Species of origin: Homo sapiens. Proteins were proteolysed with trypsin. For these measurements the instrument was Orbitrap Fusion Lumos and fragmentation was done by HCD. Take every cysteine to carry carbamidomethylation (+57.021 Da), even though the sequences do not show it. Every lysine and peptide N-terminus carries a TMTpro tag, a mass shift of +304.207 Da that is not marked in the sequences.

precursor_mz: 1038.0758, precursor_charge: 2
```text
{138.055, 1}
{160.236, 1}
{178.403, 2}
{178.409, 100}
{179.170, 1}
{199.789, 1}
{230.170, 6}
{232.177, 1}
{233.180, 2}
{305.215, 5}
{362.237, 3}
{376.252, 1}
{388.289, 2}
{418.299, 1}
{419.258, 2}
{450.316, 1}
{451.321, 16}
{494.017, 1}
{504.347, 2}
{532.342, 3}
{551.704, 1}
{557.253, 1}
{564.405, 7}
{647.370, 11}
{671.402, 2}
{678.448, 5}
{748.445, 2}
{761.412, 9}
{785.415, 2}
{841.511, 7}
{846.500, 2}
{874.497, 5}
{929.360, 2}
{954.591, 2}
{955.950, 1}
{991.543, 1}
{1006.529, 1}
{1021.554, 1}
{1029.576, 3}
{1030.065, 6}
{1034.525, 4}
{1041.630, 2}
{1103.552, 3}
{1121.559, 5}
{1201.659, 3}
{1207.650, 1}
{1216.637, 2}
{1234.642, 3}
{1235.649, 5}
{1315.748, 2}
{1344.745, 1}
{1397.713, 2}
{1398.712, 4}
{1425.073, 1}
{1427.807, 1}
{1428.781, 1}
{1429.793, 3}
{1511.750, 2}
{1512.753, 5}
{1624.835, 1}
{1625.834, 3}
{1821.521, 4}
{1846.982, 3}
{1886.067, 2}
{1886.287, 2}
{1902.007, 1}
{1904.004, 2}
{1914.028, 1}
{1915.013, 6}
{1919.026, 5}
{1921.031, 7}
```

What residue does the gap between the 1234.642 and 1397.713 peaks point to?
The observed gap, 163.071, agrees with the residue mass of tyrosine (Y), 163.063.

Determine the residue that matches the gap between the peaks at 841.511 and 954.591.
The gap equals 113.080 and corresponds to leucine or isoleucine (L/I), which has a residue mass of 113.084.

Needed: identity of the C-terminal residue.
K = lysine.

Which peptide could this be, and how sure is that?
- GGLDNICSIYNLK	very strong, 99%

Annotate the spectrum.
305.22 tag ion, 362.24 b1, 419.26 b2, 451.32 y1, 504.35 a3, 532.34 b3, 564.41 y2, 647.37 b4, 678.45 y3, 761.41 b5, 841.51 y4, 846.50 a6, 874.50 b6, 954.59 y5, 1006.53 a7, 1034.53 b7, 1041.63 y6, 1103.55 b8-H2O, 1121.56 b8, 1201.66 y7, 1216.64 b9-H2O, 1234.64 b9, 1235.65 b9 isotope, 1397.71 b10, 1428.78 y9, 1511.75 b11, 1624.84 b12

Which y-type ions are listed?
y1, y2, y3, y4, y5, y6, y7 and y9.

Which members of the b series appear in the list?
b1, b2, b3, b4, b5, b6, b7, b8, b9, b10, b11 and b12.